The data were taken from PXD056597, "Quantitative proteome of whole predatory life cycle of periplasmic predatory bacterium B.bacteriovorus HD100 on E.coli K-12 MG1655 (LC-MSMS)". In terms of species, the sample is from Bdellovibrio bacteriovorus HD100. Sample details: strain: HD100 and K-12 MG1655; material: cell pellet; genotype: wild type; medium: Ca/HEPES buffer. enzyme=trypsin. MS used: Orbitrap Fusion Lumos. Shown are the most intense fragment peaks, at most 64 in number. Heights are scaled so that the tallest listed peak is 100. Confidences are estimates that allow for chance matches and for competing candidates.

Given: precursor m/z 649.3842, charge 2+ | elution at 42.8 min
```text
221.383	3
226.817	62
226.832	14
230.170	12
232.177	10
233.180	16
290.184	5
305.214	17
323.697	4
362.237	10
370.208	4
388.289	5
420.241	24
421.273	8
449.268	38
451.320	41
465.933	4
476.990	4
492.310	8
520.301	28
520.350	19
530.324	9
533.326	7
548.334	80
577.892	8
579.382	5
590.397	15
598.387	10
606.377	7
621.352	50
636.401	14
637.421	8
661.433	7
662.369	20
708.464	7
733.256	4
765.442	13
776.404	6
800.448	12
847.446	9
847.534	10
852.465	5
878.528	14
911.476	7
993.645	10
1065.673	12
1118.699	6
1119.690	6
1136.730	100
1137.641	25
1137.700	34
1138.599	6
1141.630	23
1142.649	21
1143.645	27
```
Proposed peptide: (tmtpro)-DIEGGAK(tmtpro) 0.99
Mods: a TMTpro tag on the N-terminus and a TMTpro tag on K7
Monoisotopic mass: 1296.7535 Da
Error: +0.3 ppm
Bonds covered: 6 of 6
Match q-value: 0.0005
Source protein: Electron transfer flavoprotein subunit beta (etfB, Q6MRQ2)
Residues: 159-165
Precursor neutral mass: 1296.754 Da
Stretches of unproven order: none
Ion assignments: 451.320 -> y1 | 420.241 -> b1 | 662.369 -> b3 | 305.214 -> intact tag | 636.401 -> y4 | 878.528 -> y6 | 765.442 -> y5 | 847.446 -> b6 | 533.326 -> b2 | 776.404 -> b5 | 579.382 -> y3